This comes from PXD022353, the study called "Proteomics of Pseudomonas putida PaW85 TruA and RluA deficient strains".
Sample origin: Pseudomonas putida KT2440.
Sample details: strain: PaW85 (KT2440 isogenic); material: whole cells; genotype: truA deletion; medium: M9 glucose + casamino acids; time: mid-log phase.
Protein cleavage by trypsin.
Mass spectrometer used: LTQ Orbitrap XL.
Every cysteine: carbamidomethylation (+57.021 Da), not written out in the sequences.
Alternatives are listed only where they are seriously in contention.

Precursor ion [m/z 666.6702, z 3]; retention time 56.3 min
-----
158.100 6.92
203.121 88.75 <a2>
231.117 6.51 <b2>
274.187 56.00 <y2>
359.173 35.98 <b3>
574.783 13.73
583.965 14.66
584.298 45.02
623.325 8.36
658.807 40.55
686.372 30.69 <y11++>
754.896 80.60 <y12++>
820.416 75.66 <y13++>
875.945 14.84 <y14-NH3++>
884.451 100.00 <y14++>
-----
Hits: {"MVQMHANQREEIKEVR": 0.90}
Molecular formula: C82H140N28O26S2
Intensity explained: 79%
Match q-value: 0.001
Protein match: Elongation factor G 1 (fusA, Q88QN8)
Position in protein: 372-387
Stretches of unproven order: M1-V2, A6-E14, V15-R16